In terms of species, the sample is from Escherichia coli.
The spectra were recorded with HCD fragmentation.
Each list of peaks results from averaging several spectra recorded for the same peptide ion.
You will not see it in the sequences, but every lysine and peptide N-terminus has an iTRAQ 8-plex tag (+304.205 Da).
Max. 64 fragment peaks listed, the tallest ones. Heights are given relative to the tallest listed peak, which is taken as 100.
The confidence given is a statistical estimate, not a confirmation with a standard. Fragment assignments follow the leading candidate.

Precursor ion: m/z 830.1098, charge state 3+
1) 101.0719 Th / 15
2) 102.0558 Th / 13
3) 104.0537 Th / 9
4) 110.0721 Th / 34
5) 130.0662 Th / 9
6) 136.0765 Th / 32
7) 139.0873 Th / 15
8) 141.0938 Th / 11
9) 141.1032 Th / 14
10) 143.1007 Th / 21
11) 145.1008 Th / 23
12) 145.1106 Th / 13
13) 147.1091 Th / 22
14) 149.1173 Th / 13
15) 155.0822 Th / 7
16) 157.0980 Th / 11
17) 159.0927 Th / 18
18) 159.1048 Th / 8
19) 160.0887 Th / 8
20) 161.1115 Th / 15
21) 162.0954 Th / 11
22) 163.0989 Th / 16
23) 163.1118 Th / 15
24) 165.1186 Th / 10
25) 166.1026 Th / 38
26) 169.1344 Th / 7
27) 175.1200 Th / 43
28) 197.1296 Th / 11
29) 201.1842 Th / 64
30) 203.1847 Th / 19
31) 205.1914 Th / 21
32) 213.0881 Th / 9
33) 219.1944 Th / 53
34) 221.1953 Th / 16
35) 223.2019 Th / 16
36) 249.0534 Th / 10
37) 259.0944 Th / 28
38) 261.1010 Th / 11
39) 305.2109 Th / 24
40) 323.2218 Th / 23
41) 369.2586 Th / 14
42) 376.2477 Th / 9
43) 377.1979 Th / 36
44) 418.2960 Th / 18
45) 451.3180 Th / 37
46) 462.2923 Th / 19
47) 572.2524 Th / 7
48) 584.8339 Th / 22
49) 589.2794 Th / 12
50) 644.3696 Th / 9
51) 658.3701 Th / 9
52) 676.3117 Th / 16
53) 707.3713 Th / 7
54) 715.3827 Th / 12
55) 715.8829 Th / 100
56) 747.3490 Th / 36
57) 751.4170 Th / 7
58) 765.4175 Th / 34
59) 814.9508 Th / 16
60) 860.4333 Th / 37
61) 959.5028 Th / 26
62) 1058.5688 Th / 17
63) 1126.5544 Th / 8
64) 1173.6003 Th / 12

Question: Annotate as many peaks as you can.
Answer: [(175.1200, "y1"), (377.1979, "y3"), (589.2794, "y5"), (676.3117, "y6"), (747.3490, "y7"), (860.4333, "y8"), (959.5028, "y9"), (1058.5688, "y10"), (1173.6003, "y11"), (369.2586, "b1++"), (462.2923, "b3++"), (584.8339, "b5++"), (658.3701, "b6++"), (715.8829, "b7++"), (765.4175, "b8++"), (814.9508, "b9++"), (572.2524, "y5-NH3"), (707.3713, "b7-NH3++"), (102.0558, "imm(E)"), (104.0537, "imm(M)"), (305.2109, "tag ion")]

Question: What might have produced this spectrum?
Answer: KGEMNFDVVIASPDAMR 99%